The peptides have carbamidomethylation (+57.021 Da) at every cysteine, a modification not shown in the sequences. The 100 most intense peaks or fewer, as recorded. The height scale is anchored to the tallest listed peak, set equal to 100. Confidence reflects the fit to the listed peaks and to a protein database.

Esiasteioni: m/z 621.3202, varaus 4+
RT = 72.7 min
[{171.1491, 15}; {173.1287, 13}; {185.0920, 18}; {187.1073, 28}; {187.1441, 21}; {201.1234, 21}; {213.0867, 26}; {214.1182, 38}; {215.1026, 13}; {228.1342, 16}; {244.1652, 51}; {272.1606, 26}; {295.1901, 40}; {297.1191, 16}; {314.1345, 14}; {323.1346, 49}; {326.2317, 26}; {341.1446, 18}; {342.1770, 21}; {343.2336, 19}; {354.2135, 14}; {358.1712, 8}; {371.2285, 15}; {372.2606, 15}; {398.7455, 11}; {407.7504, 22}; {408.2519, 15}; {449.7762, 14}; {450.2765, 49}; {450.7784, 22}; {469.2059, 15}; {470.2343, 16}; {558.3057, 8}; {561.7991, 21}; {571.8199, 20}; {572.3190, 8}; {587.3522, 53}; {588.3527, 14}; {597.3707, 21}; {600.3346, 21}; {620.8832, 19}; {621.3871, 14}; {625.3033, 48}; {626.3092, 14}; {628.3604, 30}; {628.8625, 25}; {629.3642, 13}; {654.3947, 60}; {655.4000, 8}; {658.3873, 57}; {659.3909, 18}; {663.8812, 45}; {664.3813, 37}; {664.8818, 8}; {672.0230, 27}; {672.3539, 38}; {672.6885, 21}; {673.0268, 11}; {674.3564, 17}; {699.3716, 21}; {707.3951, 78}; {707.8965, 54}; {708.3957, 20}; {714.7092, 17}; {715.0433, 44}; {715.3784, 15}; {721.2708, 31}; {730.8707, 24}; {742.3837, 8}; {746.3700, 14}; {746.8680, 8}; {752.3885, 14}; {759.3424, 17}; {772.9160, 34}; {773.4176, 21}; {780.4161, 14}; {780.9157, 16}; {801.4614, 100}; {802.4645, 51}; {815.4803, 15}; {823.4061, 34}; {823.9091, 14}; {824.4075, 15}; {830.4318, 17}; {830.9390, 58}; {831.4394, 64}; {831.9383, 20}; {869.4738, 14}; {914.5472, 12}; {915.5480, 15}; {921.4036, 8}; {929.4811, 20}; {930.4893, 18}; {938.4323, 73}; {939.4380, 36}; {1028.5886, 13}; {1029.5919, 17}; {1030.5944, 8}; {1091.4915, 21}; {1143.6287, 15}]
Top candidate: (pyro)-QTQQRPTDMSALNNLFGPQKPK
Match probability: 99%
Formula: C107H172N32O34S; Precursor mass error: +3.3 ppm; Matched intensity: 54%; Cleavages seen: 17 of 21; From protein: SCY1-like protein 2 (SCYL2, Q6P3W7); Residues the ladder does not order: Q1-T2, P6-T7, P18-Q19, P21-K22
Assignments: y7+ (801.4614); y13++ (707.3951); b8+ (938.4323); y6+ (654.3947); y13++ M+1 (707.8965); y7+ M+1 (802.4645); y2+ (244.1652); b3-H2O+ (323.1346); b5+ (625.3033); y12++ (663.8812); y18+++ M+1 (672.3539); y12++ M+1 (664.3813); b8+ M+1 (939.4380); b7+ (823.4061); y14++ (772.9160); y11++ (628.3604); y18+++ (672.0230); int. SAL (272.1606); b2+ (213.0867); y11++ M+1 (628.8625); int. LNN (342.1770); y5+ (597.3707); y18+++ M+2 (672.6885); y14++ M+1 (773.4176); y17++ (929.4811); y13++ M+2 (708.3957); y10++ (571.8199); a2+ (185.0920); b3+ (341.1446); y19+++ (714.7092); y15++ (830.4318); int. RPTD (470.2343); int. LN (228.1342); b4+ (469.2059); b7+ M+1 (824.4075); y3+ (372.2606); int. PTD (314.1345); b5+ M+1 (626.3092); int. PQK (354.2135); y11++ M+2 (629.3642); y9+ (1028.5886); y8+ (914.5472); y18+++ M+3 (673.0268); y12++ M+2 (664.8818); y10++ M+1 (572.3190); y6+ M+1 (655.4000); b8-NH3+ (921.4036); int. TQQ (358.1712)

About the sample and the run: The sample comes from Homo sapiens. Experimental condition: strain: A549; material: cells; treatment: TNF-alpha; extract: FLAG-TNF receptor complex pull-down, in-gel digestion; method: SILAC labelling; fraction: 3. The protein sample was treated with trypsin for digestion. The spectra were recorded with HCD fragmentation.